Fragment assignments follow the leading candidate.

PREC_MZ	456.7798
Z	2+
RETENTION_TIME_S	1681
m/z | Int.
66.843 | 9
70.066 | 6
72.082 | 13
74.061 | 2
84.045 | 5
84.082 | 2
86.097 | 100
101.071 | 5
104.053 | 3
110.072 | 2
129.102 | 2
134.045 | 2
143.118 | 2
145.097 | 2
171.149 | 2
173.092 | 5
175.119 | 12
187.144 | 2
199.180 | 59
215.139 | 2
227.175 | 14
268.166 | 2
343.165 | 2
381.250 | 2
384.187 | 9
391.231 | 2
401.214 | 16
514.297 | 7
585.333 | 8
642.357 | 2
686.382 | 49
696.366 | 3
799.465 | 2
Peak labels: 175.12: y1+ +R; 401.21: y3+ +PE; 514.30: y4+ +I; 585.33: y5+ +A; 686.38: y6+ +T; 799.47: y7+ +I; 227.18: b2+ +LI; 384.19: y3-NH3+; 391.23: y7-H2O++; 381.25: b4-H2O+; 199.18: a2+; 145.10: int TA-CO; 173.09: int TA; 187.14: int IT-CO; 215.14: int IT; 70.07: imm(P); 74.06: imm(T); 84.05: imm(E-H2O); 86.10: imm(L/I)
Candidate: LITAIPER, probability 0.90 / ILTALPER, probability 0.10
Theoretical neutral mass: 911.5440 Da | Mass error: +1.1 ppm | Bond coverage: 6 of 7 | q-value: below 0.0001 | Neutral mass: 911.545 Da | Order taken from the database: P6-E7

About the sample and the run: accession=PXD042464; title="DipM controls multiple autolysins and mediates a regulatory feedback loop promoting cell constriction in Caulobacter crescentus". The sample is from Caulobacter vibrioides. Sample conditions: strain: NA1000 derivative; material: cells; extract: anti-FLAG co-immunoprecipitation after formaldehyde crosslinking. Proteins were digested with trypsin. Which instrument and fragmentation? Q Exactive Plus and HCD.